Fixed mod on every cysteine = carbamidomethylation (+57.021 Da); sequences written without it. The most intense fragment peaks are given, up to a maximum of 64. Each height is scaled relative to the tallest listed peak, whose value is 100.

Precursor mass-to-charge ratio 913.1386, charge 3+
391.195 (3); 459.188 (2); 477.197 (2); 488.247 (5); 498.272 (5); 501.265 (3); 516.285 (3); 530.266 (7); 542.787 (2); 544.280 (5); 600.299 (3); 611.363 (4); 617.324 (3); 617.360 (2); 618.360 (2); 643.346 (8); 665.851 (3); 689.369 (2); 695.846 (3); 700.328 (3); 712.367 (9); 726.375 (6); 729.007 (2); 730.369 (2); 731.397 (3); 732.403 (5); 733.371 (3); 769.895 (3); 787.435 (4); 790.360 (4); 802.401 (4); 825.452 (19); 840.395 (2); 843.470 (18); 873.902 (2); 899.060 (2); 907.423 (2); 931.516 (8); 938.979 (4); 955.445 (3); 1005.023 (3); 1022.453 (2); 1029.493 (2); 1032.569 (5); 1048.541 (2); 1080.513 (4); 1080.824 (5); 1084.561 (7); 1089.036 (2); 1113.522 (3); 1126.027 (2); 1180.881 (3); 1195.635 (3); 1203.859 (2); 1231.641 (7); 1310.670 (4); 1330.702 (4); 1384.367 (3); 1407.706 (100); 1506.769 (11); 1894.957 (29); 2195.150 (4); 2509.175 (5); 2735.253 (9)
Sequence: MAILDVSLPSGFVPDYTSLNELLSR
Match confidence: 0.99
Monoisotopic mass: 2736.4044 Da
Precursor mass error: -3.8 ppm
Explained intensity: 66%
Backbone bonds with an ion: 13 of 24
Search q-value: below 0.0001
Order not shown by the fragments: M1-D5, P9-G11, S18-L19, E21-R25
Identified fragments: internal SGFV (391.195) | internal PDYT (477.197) | internal PSGFV (488.247) | a5 (516.285) | b5 (544.280) | y5 (617.360) | b6 (643.346) | y12-NH3^2 (695.846) | b7-H2O (712.367) | b7 (730.369) | y6 (731.397) | b8-H2O (825.452) | b8 (843.470) | y8 (931.516) | y17-H2O^2 (938.979) | y9 (1032.569) | b11 (1084.561) | y10 (1195.635) | b12 (1231.641) | y11 (1310.670) | b13 (1330.702) | y12 (1407.706) | y13 (1506.769) | y17 (1894.957)

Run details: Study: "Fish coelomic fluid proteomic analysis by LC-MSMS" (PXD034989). Digestion protease: trypsin. Instrument of acquisition: timsTOF Pro.